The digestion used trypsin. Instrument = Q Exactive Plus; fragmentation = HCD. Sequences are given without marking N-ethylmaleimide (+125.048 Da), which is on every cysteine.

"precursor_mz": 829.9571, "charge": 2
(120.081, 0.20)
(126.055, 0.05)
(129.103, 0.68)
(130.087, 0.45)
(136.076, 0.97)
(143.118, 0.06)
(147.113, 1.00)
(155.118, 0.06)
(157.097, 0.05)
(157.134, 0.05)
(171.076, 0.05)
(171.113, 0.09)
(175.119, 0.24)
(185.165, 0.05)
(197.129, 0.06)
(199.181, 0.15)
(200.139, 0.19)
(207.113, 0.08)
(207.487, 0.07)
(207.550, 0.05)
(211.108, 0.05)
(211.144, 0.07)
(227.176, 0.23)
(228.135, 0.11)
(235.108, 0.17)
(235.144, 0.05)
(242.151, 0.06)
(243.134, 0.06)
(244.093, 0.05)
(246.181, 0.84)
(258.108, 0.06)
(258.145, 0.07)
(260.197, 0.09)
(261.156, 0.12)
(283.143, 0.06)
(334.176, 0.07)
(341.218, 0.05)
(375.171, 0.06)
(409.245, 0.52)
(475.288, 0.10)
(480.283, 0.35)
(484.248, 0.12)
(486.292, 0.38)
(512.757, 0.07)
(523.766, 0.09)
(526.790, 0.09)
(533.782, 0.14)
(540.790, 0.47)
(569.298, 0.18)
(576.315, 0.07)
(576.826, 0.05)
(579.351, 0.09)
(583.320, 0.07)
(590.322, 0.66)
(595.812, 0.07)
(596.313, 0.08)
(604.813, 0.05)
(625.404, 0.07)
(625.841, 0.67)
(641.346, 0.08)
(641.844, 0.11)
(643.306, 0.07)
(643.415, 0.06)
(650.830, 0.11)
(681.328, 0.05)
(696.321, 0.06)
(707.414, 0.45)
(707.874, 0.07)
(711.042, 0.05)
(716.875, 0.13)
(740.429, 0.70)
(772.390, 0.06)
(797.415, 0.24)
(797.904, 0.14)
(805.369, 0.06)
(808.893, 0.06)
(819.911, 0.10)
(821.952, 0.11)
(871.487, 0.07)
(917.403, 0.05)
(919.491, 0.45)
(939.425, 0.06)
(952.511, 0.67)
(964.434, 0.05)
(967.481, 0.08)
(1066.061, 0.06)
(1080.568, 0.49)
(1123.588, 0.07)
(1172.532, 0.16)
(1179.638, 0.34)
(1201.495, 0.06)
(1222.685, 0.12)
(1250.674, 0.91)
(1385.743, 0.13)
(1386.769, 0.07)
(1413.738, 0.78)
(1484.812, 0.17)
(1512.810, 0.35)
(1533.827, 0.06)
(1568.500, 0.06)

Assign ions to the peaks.
147.113 y1, 246.181 y2, 409.245 y3, 480.283 y4, 579.351 y5, 707.414 y7, 919.491 y9, 595.812 y11^2+, 716.875 y13^2+, 227.176 b2, 625.404 b5, 740.429 b6, 952.511 b8, 1080.568 b10, 540.790 b10^2+, 1179.638 b11, 590.322 b11^2+, 1250.674 b12, 625.841 b12^2+, 1413.738 b13, 1512.810 b14, 129.103 y1-H2O, 130.087 y1-NH3, 707.874 y13-H2O^2+, 199.181 a2, 1222.685 a12, 1385.743 a13, 1484.812 a14, 143.118 int. AV-CO, 171.113 int. AV, 207.113 int. AY-CO, 228.135 int. GAV, 235.108 int. AY, 242.151 int. AVA, 243.134 int. IE, 244.093 int. DGA, 334.176 int. VAY, 136.076 Imm-Y, 596.313 y11^2+ M+1

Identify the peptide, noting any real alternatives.
- LLIERDPDGAVAYVK - near certain, 99%

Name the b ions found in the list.
b2, b5, b6, b8, b10, b11, b12, b13 and b14.